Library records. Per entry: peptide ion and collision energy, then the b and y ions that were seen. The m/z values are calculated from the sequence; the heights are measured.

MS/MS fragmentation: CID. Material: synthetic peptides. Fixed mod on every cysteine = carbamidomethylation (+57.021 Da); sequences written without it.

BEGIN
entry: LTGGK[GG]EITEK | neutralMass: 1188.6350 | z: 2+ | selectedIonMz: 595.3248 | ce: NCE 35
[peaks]
215.139(8) b2
276.155(4) y2
329.182(1) b4
377.203(26) y3
431.237(5) y6^2+
457.751(1) b8^2+
459.748(6) y7^2+
488.259(100) y8^2+
490.287(16) y4
522.272(2) b9^2+
538.783(99) y9^2+
571.320(9) b5
619.330(15) y5
700.362(8) b6
813.446(16) b7
861.468(4) y6
914.494(6) b8
918.489(9) y7
975.511(58) y8
1043.537(9) b9
1076.558(3) y9
END

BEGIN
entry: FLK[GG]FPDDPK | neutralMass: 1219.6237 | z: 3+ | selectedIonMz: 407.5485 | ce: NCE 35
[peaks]
147.113(6) y1
244.166(86) y2
252.152(1) b3^2+
261.160(13) b2
286.140(13) y5^2+
325.687(20) b4^2+
359.193(1) y3
359.674(4) y6^2+
374.213(6) b5^2+
431.727(5) b6^2+
474.219(4) y4
480.743(13) y7^2+
489.240(100) b7^2+
503.298(10) b3
537.766(2) b8^2+
571.272(27) y5
650.366(23) b4
718.341(4) y6
END

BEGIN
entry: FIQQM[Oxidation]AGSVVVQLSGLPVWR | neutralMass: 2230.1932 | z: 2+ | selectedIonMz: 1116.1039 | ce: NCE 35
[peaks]
361.198(6) y2
389.218(2) b3
460.267(3) y3
517.277(4) b4
557.319(100) y4
577.838(3) y10^2+
627.372(2) y11^2+
664.312(5) b5
670.404(14) y5
676.906(4) y12^2+
720.422(5) y13^2+
727.425(30) y6
735.349(3) b6
748.933(4) y14^2+
784.451(3) y15^2+
792.371(5) b7
814.457(38) y7
857.969(3) y16^2+
879.403(9) b8
921.998(5) y17^2+
927.541(31) y8
978.471(17) b9
986.028(16) y18^2+
1042.570(11) y19^2+
1055.600(49) y9
1077.540(18) b10
1154.668(43) y10
1176.608(13) b11
1253.736(39) y11
1304.667(12) b12
1352.805(12) y12
1417.751(17) b13
1439.837(9) y13
1496.858(13) y14
1504.783(10) b14
1561.804(8) b15
1567.896(11) y15
1674.888(53) b16
1714.931(6) y16
1771.941(2) b17
1842.990(2) y17
1871.010(5) b18
END

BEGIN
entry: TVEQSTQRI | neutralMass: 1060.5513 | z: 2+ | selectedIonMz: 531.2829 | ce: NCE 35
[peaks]
201.123(31) b2
259.158(2) y4^2+
288.203(20) y2
330.166(10) b3
366.704(3) y6^2+
416.262(21) y3
431.225(76) y7^2+
458.225(22) b4
465.736(100) b8^2+
480.759(11) y8^2+
545.257(7) b5
604.341(44) y5
646.304(6) b6
732.400(45) y6
774.363(6) b7
861.442(99) y7
930.464(5) b8
END

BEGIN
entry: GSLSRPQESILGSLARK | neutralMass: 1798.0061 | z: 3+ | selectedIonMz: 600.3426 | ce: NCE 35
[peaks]
244.171(2) y4^2+
258.145(2) b3
287.687(3) y5^2+
299.669(2) b6^2+
303.214(2) y2
316.198(7) y6^2+
363.698(4) b7^2+
372.740(17) y7^2+
374.251(11) y3
428.220(4) b8^2+
429.282(3) y8^2+
471.736(27) b9^2+
472.798(8) y9^2+
487.335(12) y4
501.278(11) b5
528.278(23) b10^2+
537.319(5) y10^2+
574.367(23) y5
584.820(32) b11^2+
613.330(9) b12^2+
631.389(100) y6
649.875(6) y12^2+
656.846(3) b13^2+
713.388(3) b14^2+
726.389(8) b7
727.926(8) y13^2+
744.473(56) y7
748.907(3) b15^2+
771.442(21) y14^2+
826.958(10) b16^2+
827.984(18) y15^2+
855.432(9) b8
857.557(5) y8
942.464(15) b9
944.589(3) y9
1055.548(25) b10
1168.632(3) b11
1225.654(1) b12
END

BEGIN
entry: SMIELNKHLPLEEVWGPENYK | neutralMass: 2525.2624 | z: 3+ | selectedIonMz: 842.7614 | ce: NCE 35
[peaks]
310.176(2) y2
332.164(3) b3
424.219(4) y3
447.211(2) y7^2+
461.206(6) b4
477.247(5) b8^2+
533.789(11) b9^2+
561.267(2) y9^2+
574.291(6) b5
582.316(4) b10^2+
625.788(4) y10^2+
638.858(9) b11^2+
650.314(28) y5
682.330(1) y11^2+
688.333(4) b6
703.379(20) b12^2+
707.336(83) y6
730.856(54) y12^2+
767.900(38) b13^2+
787.398(13) y13^2+
816.428(6) b7
817.435(95) b14^2+
855.928(2) y14^2+
893.415(100) y7
910.474(63) b15^2+
919.975(3) y15^2+
938.985(31) b16^2+
953.487(3) b8
976.997(11) y16^2+
987.511(2) b17^2+
992.484(22) y8
1033.539(13) y17^2+
1052.033(11) b18^2+
1066.571(59) b9
1098.060(21) y18^2+
1109.054(10) b19^2+
1121.526(16) y9
1154.602(16) y19^2+
1190.586(10) b20^2+
1220.122(1) y20^2+
1250.569(12) y10
1276.708(3) b11
1363.653(3) y11
1405.751(1) b12
1460.706(22) y12
1573.790(1) y13
1633.862(1) b14
END

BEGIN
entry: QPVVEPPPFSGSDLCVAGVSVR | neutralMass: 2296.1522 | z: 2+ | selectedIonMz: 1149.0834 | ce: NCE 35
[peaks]
361.219(3) y3
517.309(3) y5
553.298(3) b5
588.346(4) y6
687.415(2) y7
775.885(2) y15^2+
824.412(4) y16^2+
847.445(4) y8
872.938(100) y17^2+
937.459(2) y18^2+
960.530(4) y9
986.993(1) y19^2+
1036.528(3) y20^2+
1075.556(3) y10
1078.557(1) b10
1219.610(5) y12
1306.642(1) y13
1453.710(1) y14
1647.816(2) y16
1744.869(15) y17
END

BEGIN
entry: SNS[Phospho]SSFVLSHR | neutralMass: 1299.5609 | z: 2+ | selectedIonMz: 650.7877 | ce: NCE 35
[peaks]
202.082(6) b2
306.185(2) y5^2+
312.178(17) y2
369.081(9) b3
379.719(3) y6^2+
399.210(95) y3
423.235(4) y7^2+
466.751(29) y8^2+
512.294(100) y4
543.145(5) b5
550.250(38) y9^2+
563.732(8) b10^2+
607.272(7) y10^2+
611.362(45) y5
758.431(32) y6
789.281(4) b7
845.463(26) y7
902.366(6) b8
932.495(52) y8
989.398(2) b9
1099.493(3) y9
1126.456(5) b10
END

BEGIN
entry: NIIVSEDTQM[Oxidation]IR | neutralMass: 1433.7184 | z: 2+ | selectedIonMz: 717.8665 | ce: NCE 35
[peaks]
228.134(10) b2
288.203(10) y2
341.218(43) b3
435.238(15) y3
440.287(25) b4
454.711(5) y7^2+
498.227(5) y8^2+
527.319(12) b5
547.761(2) y9^2+
563.297(15) y4
604.303(58) y10^2+
656.361(12) b6
660.845(8) y11^2+
664.345(23) y5
771.388(10) b7
779.372(33) y6
872.436(10) b8
908.414(22) y7
995.446(100) y8
1000.495(10) b9
1094.515(72) y9
1147.530(13) b10
1207.599(40) y10
1260.614(35) b11
END

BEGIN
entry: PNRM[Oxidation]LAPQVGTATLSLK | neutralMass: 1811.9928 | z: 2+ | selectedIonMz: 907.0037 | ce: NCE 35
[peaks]
347.229(9) y3
460.313(18) y4
561.361(9) y5
628.324(27) b5
632.398(18) y6
699.361(64) b6
733.445(82) y7
777.409(27) b15^2+
790.467(45) y8
796.413(9) b7
801.456(45) y15^2+
833.951(18) b16^2+
858.477(9) y16^2+
889.535(100) y9
1023.540(27) b9
1114.647(100) y11
1181.609(9) b11
1185.684(18) y12
1252.647(9) b12
1445.803(9) y14
1466.778(9) b14
END

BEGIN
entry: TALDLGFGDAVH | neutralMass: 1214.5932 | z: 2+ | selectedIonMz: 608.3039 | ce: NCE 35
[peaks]
173.092(2) b2
255.145(2) y2
286.176(5) b3
326.182(5) y3
401.203(16) b4
408.206(4) y8^2+
441.209(9) y4
465.719(3) y9^2+
498.231(39) y5
514.287(39) b5
522.261(29) y10^2+
557.780(11) y11^2+
571.309(33) b6
645.299(29) y6
702.321(100) y7
718.377(31) b7
775.398(6) b8
815.405(31) y8
890.425(5) b9
930.432(34) y9
961.463(2) b10
1043.516(20) y10
1060.531(4) b11
END

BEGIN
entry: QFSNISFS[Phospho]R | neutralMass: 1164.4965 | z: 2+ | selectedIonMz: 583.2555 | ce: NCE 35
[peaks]
175.119(9) y1
276.134(12) b2
288.613(3) y4^2+
342.117(13) y2
345.155(3) y5^2+
363.166(3) b3
402.176(4) y6^2+
445.692(14) y7^2+
477.209(6) b4
489.186(69) y3
519.226(18) y8^2+
576.218(100) y4
590.293(3) b5
677.325(5) b6
689.302(20) y5
803.345(8) y6
824.394(1) b7
890.377(26) y7
991.392(2) b8
1037.445(2) y8
END

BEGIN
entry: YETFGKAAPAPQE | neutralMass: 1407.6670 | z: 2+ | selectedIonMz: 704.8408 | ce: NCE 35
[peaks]
276.119(2) y2
293.113(7) b2
373.172(54) y3
394.161(6) b3
434.714(1) b8^2+
444.209(3) y4
518.759(1) b10^2+
541.229(69) b4
558.788(11) y11^2+
567.285(1) b11^2+
598.251(3) b5
612.299(13) y6
623.309(2) y12^2+
631.314(28) b12^2+
683.336(6) y7
726.346(4) b6
797.383(11) b7
811.431(3) y8
868.420(100) b8
965.473(3) b9
1015.521(8) y10
1036.510(61) b10
1116.568(18) y11
1133.563(3) b11
1261.621(1) b12
END

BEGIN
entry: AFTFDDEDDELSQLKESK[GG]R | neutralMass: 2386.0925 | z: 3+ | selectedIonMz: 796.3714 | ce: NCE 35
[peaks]
320.160(7) b3
381.217(2) y5^2+
437.759(2) y6^2+
467.229(1) b4
501.788(1) y7^2+
504.289(2) y3
545.304(7) y8^2+
582.256(3) b5
601.846(4) y9^2+
633.331(4) y4
666.367(9) y10^2+
697.283(3) b6
723.881(100) y11^2+
761.426(2) y5
781.394(11) y12^2+
845.916(25) y13^2+
903.429(23) y14^2+
960.943(60) y15^2+
1034.477(32) y16^2+
1056.379(1) b9
END